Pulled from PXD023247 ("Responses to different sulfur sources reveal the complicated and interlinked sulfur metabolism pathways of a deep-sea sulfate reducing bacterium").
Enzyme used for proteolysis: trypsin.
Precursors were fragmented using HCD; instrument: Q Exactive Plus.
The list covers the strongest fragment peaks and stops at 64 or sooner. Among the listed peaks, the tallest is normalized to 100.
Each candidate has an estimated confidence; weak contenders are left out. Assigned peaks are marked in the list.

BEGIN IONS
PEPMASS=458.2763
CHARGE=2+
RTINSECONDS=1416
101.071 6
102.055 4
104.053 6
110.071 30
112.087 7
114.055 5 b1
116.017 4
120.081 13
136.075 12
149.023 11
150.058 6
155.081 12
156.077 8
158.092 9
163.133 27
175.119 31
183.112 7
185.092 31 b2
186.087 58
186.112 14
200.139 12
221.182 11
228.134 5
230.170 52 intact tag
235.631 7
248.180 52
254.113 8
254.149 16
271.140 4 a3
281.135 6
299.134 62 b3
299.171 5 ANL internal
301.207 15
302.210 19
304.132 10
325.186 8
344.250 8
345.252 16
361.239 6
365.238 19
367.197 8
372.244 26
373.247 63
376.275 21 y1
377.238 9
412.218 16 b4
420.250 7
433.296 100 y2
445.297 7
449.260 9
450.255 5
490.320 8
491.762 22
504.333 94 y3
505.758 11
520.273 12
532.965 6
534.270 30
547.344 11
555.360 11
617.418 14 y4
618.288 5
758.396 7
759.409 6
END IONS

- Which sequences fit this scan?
  (+42.01)-AANLAGK(+229.16) [confident]